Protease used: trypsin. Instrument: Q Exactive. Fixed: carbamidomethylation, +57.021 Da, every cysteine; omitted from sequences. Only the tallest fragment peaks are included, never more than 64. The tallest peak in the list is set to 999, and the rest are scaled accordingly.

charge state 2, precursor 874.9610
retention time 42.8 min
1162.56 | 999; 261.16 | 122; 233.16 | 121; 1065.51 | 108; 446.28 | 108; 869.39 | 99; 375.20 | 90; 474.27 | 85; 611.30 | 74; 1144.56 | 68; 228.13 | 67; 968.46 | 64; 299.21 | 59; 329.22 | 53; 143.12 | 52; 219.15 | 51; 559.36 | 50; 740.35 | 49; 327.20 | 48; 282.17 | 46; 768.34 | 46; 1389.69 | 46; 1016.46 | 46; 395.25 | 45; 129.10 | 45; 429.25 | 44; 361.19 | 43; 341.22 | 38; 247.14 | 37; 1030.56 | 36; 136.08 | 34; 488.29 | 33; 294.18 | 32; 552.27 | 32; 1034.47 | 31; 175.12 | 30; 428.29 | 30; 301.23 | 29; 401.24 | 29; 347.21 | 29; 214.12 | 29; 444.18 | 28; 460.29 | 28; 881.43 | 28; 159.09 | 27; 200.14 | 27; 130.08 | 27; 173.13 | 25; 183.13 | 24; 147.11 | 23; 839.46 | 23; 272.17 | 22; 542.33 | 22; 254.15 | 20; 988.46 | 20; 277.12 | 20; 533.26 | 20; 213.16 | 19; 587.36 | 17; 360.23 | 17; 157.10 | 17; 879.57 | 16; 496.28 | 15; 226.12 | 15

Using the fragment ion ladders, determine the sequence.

The precursor's neutral mass is 1747.907 Da, given m/z 874.9610 and charge 2+.

y ions read from the C-terminal end; the starting point is water plus a proton (19.018):
y1 147.11: +128.09 = K
y2 294.18: +147.07 = F
y4 552.27: +258.09 = a mass that would fit E + E
y6 768.34: +216.07 = a gap consistent with D + T, or E + S
y7 881.43: +113.09 = L/I
y8 968.46: +87.03 = S
y9 1065.51: +97.05 = P
y10 1162.56: +97.05 = P
y? 1389.69: +227.13 = a gap consistent with A + R, or L/I + N, or Q + V
Taking the last y ion from MH+ leaves 359.22 = a gap, not read here

b series (read from the N-terminus; start 1.007, a proton):
b2 261.16: +260.15 = a gap consistent with F + L/I
b3 360.23: +99.07 = V
b? 474.27: +114.04 = a mass that would fit N, or G + G
b? 587.36: +113.09 = L/I

These singly charged ions give only part of the sequence: (260.15 Da)V(114.04 Da)LPPSL(216.07 Da)(258.09 Da)FK. Leu and Ile weigh the same, so both are written L.

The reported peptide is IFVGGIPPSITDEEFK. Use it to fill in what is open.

IF weighs 260.152, for the gap of 260.15.
GG weighs 114.043, for the gap of 114.04.
TD weighs 216.075, for the gap of 216.07.
EE weighs 258.085, for the gap of 258.09.
Peptide mass: 1747.903 Da (calculated).

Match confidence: very high, 99%
Matched peaks:
1162.56  y10
261.16  b2
233.16  a2
1065.51  y9
446.28  a5
474.27  b5
611.30  internal-PPSITD
1144.56  y10-H2O
228.13  internal-GGI
968.46  y8
219.15  internal-FV-CO
559.36  a6
327.20  internal-VGGI
768.34  y6
1389.69  y13
129.10  y1-H2O
361.19  internal-FVGG
247.14  internal-FV
294.18  y2
552.27  y4
214.12  internal-VGG
881.43  y7
147.11  y1
533.26  y9 2+
587.36  b6
360.23  b3
157.10  internal-VG
496.28  internal-PPSIT